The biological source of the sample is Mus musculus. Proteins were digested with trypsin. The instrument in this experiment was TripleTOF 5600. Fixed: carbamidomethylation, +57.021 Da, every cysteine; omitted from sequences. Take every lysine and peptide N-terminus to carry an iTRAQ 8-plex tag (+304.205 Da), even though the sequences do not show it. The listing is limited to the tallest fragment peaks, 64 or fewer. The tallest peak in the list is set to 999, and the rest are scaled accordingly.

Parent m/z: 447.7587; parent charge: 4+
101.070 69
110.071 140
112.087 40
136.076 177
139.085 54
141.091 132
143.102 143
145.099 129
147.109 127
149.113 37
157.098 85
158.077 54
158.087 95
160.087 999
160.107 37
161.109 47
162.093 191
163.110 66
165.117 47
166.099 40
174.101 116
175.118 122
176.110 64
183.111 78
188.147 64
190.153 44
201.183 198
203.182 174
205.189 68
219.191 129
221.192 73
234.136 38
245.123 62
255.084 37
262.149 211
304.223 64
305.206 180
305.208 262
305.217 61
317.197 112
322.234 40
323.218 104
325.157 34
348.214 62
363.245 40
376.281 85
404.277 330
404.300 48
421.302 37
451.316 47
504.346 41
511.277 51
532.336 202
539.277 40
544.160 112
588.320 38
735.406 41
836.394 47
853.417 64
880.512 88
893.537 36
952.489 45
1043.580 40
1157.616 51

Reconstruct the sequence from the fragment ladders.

The precursor is at m/z 447.7587, its charge is 4+, and its neutral mass is 1787.006 Da.

Here is the y series, read from the C-terminus and starting from water plus a proton (19.018):
y1 175.118: +156.100 = R
y2 262.149: +87.031 = S
y 880.512: +618.363 = a gap consistent with K(+304.21) + W
y 1043.580: +163.068 = Y
y 1157.616: +114.036 = N
From: last y ion; to: whole peptide (MH+); difference: 630.40 = a gap (residues unknown)

Start at 1.007 (a proton) and follow the b series from the N-terminus:
b1 404.277: +403.270 = V with the terminal +304.21
b2 532.336: +128.059 = Q

The complement of y 1157.616 lies 99.07 from b 532.336: V

These singly charged ions give only part of the sequence: VQVNY[gap 618.363]SR.

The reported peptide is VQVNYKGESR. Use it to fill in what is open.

618.363: K[iTRAQ8plex]GE, 618.364 by calculation
Calculated mass 1787.015 Da; observed 1787.006 Da.

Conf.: secure
Explained peaks: 101.070 Q immonium, 112.087 R-NH3 immonium, 136.076 Y immonium, 175.118 y1, 245.123 y2-NH3, 262.149 y2, 376.281 a1, 404.277 b1, 504.346 a2, 532.336 b2, 880.512 y5, 1043.580 y6, 1157.616 y7